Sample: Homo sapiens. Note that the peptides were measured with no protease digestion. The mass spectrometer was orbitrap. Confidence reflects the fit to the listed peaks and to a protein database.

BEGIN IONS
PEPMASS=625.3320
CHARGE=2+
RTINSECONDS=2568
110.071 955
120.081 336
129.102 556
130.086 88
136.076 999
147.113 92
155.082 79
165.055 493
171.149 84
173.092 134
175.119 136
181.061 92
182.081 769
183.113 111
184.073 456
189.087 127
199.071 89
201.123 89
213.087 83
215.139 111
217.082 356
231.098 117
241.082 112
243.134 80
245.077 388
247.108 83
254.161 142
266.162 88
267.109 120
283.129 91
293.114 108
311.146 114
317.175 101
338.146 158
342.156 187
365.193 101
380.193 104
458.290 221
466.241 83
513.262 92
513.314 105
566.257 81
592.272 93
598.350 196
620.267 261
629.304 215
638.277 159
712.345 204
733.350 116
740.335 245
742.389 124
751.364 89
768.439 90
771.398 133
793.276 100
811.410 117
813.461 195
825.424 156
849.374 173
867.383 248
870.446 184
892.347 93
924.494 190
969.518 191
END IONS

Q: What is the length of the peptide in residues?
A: 10 residues long.

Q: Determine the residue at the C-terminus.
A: Tyrosine (Y).

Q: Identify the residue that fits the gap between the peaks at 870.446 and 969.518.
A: Measured gap 99.072 versus residue mass 99.068: a match to valine (V).

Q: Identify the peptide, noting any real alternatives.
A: AEHKYIQVVY
Match confidence: secure

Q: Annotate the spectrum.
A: 110.07 imm. H; 136.08 imm. Y; 173.09 a2; 182.08 y1; 338.15 b3; 466.24 b4; 629.30 b5; 742.39 b6; 870.45 b7; 969.52 b8

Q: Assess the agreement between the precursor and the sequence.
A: The expected m/z is 625.3324, making the error -0.7 ppm.

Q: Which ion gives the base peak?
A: The annotation at m/z 136.076 is imm. Y, which stands for the immonium ion of tyrosine.

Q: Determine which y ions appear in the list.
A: y1.